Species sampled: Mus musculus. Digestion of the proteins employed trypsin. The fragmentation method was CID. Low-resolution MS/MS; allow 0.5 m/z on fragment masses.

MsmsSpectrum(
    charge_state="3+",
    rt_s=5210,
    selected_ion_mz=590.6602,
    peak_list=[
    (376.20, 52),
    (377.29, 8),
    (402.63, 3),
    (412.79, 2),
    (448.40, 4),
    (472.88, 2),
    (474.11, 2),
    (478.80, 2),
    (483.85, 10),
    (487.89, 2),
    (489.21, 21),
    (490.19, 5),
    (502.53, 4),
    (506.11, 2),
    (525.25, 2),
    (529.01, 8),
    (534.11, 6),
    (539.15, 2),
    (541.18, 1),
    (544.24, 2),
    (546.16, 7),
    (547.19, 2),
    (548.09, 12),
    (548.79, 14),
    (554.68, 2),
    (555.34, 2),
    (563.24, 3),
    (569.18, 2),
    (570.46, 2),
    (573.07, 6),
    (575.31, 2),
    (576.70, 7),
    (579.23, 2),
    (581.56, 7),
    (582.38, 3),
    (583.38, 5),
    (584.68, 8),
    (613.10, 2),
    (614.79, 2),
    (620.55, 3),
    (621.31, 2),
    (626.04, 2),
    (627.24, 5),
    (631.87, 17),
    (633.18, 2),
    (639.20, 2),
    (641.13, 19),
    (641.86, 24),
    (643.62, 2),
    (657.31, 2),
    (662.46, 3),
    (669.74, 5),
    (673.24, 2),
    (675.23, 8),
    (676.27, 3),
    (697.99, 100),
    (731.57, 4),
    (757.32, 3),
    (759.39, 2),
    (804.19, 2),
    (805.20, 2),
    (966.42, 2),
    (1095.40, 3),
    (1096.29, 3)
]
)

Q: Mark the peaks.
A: y1 +K(+229.16) (376.20), y2 +L (489.21), b5++ (412.79), b7 +AA (966.42), b7++ (483.85), b8 +E (1095.40), b8++ (548.09), b9++ +W (641.13), b10++ +L (697.99), y3 or b4-H2O (675.23), y1 13C (377.29), y2 13C (490.19)

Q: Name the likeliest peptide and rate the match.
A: (+229.16)-TSFQMAAEWLK(+229.16) (99%)

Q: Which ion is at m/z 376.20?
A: At m/z 376.20: y1, corresponding to the last residue (K), charge 1+.

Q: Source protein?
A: Exportin-5 (Xpo5, Q924C1), residues 457 to 467.

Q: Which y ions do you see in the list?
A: y1 and y2.

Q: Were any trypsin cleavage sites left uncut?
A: No missed cleavages.